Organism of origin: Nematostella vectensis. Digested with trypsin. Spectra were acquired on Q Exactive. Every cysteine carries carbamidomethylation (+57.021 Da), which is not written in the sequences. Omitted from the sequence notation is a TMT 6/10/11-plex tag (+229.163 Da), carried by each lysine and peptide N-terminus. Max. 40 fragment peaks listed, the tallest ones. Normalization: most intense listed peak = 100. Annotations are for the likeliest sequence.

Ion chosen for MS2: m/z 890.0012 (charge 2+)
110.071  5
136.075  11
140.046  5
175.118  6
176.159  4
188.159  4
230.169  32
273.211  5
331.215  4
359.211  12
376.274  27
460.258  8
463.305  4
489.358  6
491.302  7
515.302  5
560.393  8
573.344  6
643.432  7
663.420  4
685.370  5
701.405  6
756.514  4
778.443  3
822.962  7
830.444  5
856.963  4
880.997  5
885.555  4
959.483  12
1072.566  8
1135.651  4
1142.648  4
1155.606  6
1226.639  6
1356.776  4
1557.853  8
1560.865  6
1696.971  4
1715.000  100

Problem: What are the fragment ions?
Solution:
- y1, 376.274
- y2, 489.358
- y3, 560.393
- b1, 359.211
- b2, 460.258
- b3, 573.344
- b4, 701.405
- b5, 830.444
- b6, 959.483
- b7, 1072.566
- y4-CH4SO, 643.432
- y5-CH4SO, 756.514
- y6-CH4SO, 885.555
- b8-CH4SO, 1155.606
- b9-CH4SO, 1226.639
- a1, 331.215
- precursor-H2O++, 880.997
- cleaved tag, 230.169

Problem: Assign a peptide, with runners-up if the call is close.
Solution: ETLQEELM[+15.9949]ALK - very high

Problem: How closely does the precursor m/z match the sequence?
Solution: The error is -1.3 ppm relative to the theoretical m/z of 890.0023.

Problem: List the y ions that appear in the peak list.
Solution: y1, y2 and y3.

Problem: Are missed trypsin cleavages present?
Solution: No missed cleavages.

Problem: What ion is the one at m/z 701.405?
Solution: Ion: b4. m/z: 701.405. Corresponds to the first 4 residues (ETLQ), charge 1+.